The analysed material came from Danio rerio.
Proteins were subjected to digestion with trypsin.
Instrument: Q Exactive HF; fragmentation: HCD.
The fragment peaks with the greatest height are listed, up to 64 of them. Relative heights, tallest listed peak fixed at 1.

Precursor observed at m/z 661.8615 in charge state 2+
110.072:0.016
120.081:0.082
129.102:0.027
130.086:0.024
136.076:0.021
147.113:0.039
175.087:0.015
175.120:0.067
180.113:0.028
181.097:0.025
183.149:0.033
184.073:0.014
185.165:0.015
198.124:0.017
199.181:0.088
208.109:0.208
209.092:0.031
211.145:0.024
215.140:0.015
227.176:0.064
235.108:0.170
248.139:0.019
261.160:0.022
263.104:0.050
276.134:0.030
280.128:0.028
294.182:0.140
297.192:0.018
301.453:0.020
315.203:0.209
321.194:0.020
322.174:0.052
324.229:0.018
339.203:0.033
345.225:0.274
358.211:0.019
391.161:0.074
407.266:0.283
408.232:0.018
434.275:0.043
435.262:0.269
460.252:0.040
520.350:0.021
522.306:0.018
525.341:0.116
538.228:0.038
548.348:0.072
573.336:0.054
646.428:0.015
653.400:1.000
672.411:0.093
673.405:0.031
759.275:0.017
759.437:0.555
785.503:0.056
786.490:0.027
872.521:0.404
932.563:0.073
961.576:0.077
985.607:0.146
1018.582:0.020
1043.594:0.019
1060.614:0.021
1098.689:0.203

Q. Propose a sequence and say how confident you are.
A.
1. DFQFIFPLPAK (secure, 99%)

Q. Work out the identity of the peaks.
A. {"Imm-F": 120.081, "y1-H2O": 129.102, "y1-NH3": 130.086, "y1": 147.113, "a2": 235.108, "b2": 263.104, "y3-H2O": 297.192, "y3": 315.203, "b3": 391.161, "y9-NH3²⁺": 522.306, "y5": 525.341, "b4": 538.228, "y6": 672.411, "y7": 785.503, "y8": 932.563, "y9-NH3": 1043.594, "y9": 1060.614}
Further peaks fit a co-eluting peptide: QPLLLVSLDGLR, 2+, precursor 662.40. Ions: y1 175.120, b3 339.203, y3 345.225, y4 460.252, y5 573.336, y7 759.437, y8 872.521, y9 985.607, y10 1098.689